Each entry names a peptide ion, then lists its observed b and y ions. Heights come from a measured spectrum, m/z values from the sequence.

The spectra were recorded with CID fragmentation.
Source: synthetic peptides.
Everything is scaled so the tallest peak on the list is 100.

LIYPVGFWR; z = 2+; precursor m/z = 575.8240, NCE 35
227.175 28 (b2)
361.198 3 (y2)
381.208 5 (y6++)
390.239 33 (b3)
462.740 89 (y7++)
508.267 2 (y3)
519.282 1 (y8++)
565.288 6 (y4)
643.381 1 (b6)
664.357 2 (y5)
761.409 100 (y6)
790.450 3 (b7)
924.473 73 (y7)

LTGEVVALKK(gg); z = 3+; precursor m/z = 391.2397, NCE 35
215.139 35 (b2)
251.671 2 (y3++)
261.156 12 (y1)
287.190 20 (y4++)
336.724 6 (y5++)
401.203 2 (b4)
450.779 9 (y7++)
456.282 6 (b9++)
479.290 88 (y8++)
500.271 17 (b5)
502.335 24 (y3)
529.814 100 (y9++)
573.372 47 (y4)
599.340 8 (b6)
670.377 3 (b7)
672.440 18 (y5)
771.509 4 (y6)

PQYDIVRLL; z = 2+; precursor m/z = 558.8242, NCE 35
226.119 28 (b2)
245.186 2 (y2)
389.182 12 (b3)
401.287 14 (y3)
436.735 24 (b7++)
446.269 4 (y7++)
493.277 34 (b8++)
500.355 24 (y4)
504.209 18 (b4)
510.298 8 (y8++)
613.440 20 (y5)
617.293 8 (b5)
716.361 6 (b6)
728.466 28 (y6)
872.462 4 (b7)
891.530 100 (y7)
1019.588 6 (y8)

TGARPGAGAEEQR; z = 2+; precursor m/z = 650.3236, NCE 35
230.114 9 (b3)
303.178 100 (y2)
370.196 11 (b9++)
380.683 6 (y7++)
386.215 52 (b4)
432.220 48 (y3)
457.720 28 (y9++)
483.267 9 (b5)
499.239 11 (b11++)
535.771 20 (y10++)
540.289 37 (b6)
561.263 9 (y4)
563.268 9 (b12++)
571.289 17 (y11++)
599.800 17 (y12++)
611.326 31 (b7)
668.347 13 (b8)
689.321 13 (y6)
739.385 13 (b9)
760.358 4 (y7)
817.380 6 (y8)
868.427 39 (b10)
914.433 46 (y9)
997.470 39 (b11)
1125.528 6 (b12)

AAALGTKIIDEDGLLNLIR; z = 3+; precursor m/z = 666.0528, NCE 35
201.147 2 (y3++)
214.119 16 (b3)
258.169 3 (y4++)
288.203 53 (y2)
307.187 1 (b7++)
314.711 5 (y5++)
327.203 22 (b4)
363.729 1 (b8++)
371.253 3 (y6++)
384.224 11 (b5)
399.763 3 (y7++)
401.287 95 (y3)
420.271 3 (b9++)
457.277 5 (y8++)
477.785 9 (b10++)
485.272 14 (b6)
515.330 34 (y4)
521.798 16 (y9++)
542.306 4 (b11++)
579.312 22 (y10++)
599.819 38 (b12++)
613.367 20 (b7)
628.414 51 (y5)
635.854 20 (y11++)
684.872 59 (b14++)
692.396 5 (y12++)
726.451 5 (b8)
741.498 88 (y6)
756.443 32 (y13++)
798.520 88 (y7)
806.967 32 (y14++)
835.478 100 (y15++)
839.535 6 (b9)
854.978 62 (b17++)
892.020 91 (y16++)
911.520 56 (b18++)
913.547 6 (y8)
927.538 95 (y17++)
954.562 18 (b10)
963.057 4 (y18++)
1042.589 1 (y9)
1157.616 4 (y10)
1270.700 3 (y11)
1383.784 2 (y12)

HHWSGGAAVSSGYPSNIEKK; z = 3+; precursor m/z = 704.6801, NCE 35
275.125 14 (b2)
316.192 1 (y5++)
331.643 2 (b6++)
359.708 1 (y6++)
367.162 5 (b7++)
402.680 12 (b8++)
404.250 2 (y3)
408.235 8 (y7++)
452.215 6 (b9++)
461.204 3 (b3)
489.766 3 (y8++)
495.731 5 (b10++)
517.334 2 (y4)
518.277 5 (y9++)
539.247 3 (b11++)
548.236 4 (b4)
561.793 6 (y10++)
567.757 7 (b12++)
605.258 11 (b5)
631.377 11 (y5)
649.289 14 (b13++)
654.843 8 (y12++)
662.279 12 (b6)
690.362 8 (y13++)
697.815 17 (b14++)
718.409 2 (y6)
725.880 2 (y14++)
733.316 5 (b7)
741.331 2 (b15++)
754.391 3 (y15++)
782.902 4 (y16++)
798.353 5 (b16++)
804.354 11 (b8)
815.462 39 (y7)
826.418 20 (y17++)
854.895 4 (b17++)
903.422 9 (b9)
919.416 100 (b18++)
978.525 9 (y8)
983.464 78 (b19++)
987.987 11 (y19++)
990.454 2 (b10)
1035.547 8 (y9)
1077.486 1 (b11)
1122.579 6 (y10)
1134.508 5 (b12)
1209.611 9 (y11)
1297.571 3 (b13)

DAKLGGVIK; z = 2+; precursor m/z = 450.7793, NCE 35
147.113 11 (y1)
187.071 11 (b2)
260.197 16 (y2)
315.166 21 (b3)
359.265 5 (y3)
377.727 53 (b8++)
393.266 11 (y8++)
416.287 11 (y4)
428.250 26 (b4)
473.308 37 (y5)
586.392 100 (y6)
641.362 11 (b7)
754.446 21 (b8)

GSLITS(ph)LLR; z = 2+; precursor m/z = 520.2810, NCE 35
175.119 17 (y1)
258.145 17 (b3)
288.203 20 (y2)
335.170 2 (y5++)
371.229 34 (b4)
391.712 7 (y6++)
401.287 7 (y3)
448.254 41 (y7++)
472.277 66 (b5)
491.770 100 (y8++)
568.285 26 (y4)
639.275 1 (b6)
669.333 83 (y5)
752.359 3 (b7)
782.417 37 (y6)
865.443 8 (b8)
895.501 2 (y7)

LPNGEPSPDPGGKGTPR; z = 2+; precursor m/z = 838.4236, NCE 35
385.219 1 (y8++)
430.241 3 (y4)
511.251 15 (b5)
583.302 5 (y12++)
608.304 1 (b6)
615.357 1 (y6)
676.334 5 (y14++)
695.336 2 (b7)
733.355 8 (y15++)
751.368 2 (b16++)
769.432 100 (y8)
781.882 10 (y16++)
792.389 2 (b8)
884.458 2 (y9)
907.416 61 (b9)
981.511 5 (y10)
1068.543 2 (y11)
1165.596 40 (y12)
1246.606 1 (b13)
1351.660 2 (y14)
1404.675 1 (b15)
1465.703 1 (y15)